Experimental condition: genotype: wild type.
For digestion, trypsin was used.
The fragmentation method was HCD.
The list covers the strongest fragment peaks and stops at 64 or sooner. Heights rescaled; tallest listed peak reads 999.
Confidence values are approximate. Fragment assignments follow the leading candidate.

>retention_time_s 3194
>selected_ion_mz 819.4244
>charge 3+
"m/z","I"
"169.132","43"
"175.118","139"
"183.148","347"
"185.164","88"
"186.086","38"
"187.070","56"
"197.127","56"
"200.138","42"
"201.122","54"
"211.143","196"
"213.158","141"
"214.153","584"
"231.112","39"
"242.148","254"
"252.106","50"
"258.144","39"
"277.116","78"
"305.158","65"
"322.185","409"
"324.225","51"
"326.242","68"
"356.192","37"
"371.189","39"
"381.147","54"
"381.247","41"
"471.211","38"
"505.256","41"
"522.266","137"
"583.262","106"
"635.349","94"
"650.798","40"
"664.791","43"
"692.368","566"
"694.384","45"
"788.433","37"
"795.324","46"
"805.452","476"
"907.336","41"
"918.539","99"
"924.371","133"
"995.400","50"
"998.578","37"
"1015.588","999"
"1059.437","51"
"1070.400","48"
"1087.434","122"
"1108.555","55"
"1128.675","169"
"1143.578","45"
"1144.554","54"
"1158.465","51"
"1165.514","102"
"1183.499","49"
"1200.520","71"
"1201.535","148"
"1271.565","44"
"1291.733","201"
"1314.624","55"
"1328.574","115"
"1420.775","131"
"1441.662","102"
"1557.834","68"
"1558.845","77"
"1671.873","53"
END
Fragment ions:
  175.118 y1 +R
  322.185 y2 +F
  522.266 y4 +AE
  635.349 y5 +L
  692.368 y6 +G
  805.452 y7 +L
  918.539 y8 +I
  1015.588 y9 +P
  1128.675 y10 +L
  1291.733 y11 +Y
  1420.775 y12 +E
  1557.834 y13 +H
  1671.873 y14 +N
  1143.578 y20²⁺
  242.148 b2 +[+57.0215]-IA
  356.192 b3 +N
  1165.514 b10
  583.262 b10²⁺
  1328.574 b11 +Y
  664.791 b11²⁺
  1441.662 b12 +L
  305.158 y2-NH3
  788.433 y7-NH3
  214.153 a2
  183.148 internal LP-CO
  186.086 internal AN
  201.122 internal SL
  211.143 internal LP
  252.106 internal NH
  277.116 internal EF
  324.225 internal LPI
  371.189 internal GLAE
  381.147 internal NHE
  381.247 internal PILG
  1558.845 y13+i
Ranking:
1) [+57.0215]-IANDNSLNHEYLPILGLAEFR: 80%
Precursor neutral mass: 2455.251 Da